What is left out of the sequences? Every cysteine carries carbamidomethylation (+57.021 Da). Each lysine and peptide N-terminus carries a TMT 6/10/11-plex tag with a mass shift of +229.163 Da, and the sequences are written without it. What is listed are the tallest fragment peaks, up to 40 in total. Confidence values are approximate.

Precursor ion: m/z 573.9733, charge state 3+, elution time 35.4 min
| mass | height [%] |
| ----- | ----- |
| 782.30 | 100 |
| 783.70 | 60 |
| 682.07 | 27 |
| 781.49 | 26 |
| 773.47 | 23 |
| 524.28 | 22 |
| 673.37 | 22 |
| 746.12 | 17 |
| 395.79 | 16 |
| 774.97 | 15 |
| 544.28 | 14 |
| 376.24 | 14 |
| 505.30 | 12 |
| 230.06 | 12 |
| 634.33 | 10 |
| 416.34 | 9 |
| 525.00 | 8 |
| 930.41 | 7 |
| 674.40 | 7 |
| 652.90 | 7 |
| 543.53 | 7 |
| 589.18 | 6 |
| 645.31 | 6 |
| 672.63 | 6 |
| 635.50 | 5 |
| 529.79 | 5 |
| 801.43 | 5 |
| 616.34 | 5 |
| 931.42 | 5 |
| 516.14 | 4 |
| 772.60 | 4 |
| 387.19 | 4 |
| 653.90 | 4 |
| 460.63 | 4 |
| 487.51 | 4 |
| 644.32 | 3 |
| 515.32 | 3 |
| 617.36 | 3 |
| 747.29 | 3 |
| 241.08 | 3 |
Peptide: WQEQEREEK (0.99)
Molecular formula: C69[13C]8H120N18[15N]2O24
Monoisotopic mass: 1718.8993 Da
Error: -0.7 ppm
Explained intensity: 33%
Cleavages seen: 8 of 8
From protein: AAA+ ATPase domain-containing protein (PECAL_3P11740, A0A8J2WWG8)
Observed mass: 1718.898 Da
Peaks accounted for: 524.28 y6++, 673.37 b3+, 395.79 y4++, 544.28 b2+, 376.24 y1+, 505.30 y2+, 634.33 y3+, 416.34 b1+, 930.41 b5+, 674.40 b3+ isotope, 652.90 y8++, 645.31 a3+, 635.50 y3+ isotope, 801.43 b4+, 616.34 y3-H2O+, 931.42 b5+ isotope, 515.32 y6-H2O++

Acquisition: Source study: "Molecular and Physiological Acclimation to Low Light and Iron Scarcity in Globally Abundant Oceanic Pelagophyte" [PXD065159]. Sample source (organism): Pelagomonas calceolata. Protease for the digest: trypsin. Measured on LTQ Orbitrap Velos (CID). Fragment m/z values are accurate only to about 0.5.